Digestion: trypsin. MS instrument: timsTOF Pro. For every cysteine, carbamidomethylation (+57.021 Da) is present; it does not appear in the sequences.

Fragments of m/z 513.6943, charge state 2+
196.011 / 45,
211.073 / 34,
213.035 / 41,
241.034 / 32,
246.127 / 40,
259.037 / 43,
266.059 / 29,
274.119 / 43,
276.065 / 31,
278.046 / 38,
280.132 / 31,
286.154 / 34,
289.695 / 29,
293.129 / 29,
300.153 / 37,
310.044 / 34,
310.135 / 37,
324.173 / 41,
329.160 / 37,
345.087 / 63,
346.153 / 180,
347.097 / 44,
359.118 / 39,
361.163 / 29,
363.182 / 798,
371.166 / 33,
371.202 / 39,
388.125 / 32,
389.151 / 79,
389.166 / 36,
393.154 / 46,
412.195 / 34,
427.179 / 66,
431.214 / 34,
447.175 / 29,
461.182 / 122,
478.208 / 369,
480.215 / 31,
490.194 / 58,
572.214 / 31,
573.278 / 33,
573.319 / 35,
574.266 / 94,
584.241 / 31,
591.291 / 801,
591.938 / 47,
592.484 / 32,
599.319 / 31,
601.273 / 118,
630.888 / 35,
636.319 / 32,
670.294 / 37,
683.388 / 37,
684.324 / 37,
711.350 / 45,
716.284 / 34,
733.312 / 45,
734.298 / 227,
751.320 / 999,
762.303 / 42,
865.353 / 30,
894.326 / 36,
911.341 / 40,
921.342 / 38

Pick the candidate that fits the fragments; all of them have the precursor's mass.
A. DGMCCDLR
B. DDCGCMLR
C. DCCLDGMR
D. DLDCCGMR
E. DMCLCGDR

Option C.

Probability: 0.99
Identified fragments:
- 751.320: y6+
- 591.291: y5+
- 363.182: y3+
- 478.208: y4+
- 734.298: y6-NH3+
- 346.153: y3-NH3+
- 461.182: y4-NH3+
- 574.266: y5-NH3+
- 389.151: int(CLD)
- 733.312: y6-H2O+
- 894.326: y7-NH3+
- 573.278: y5-H2O+
- 276.065: b2+
- 447.175: y7-H2O++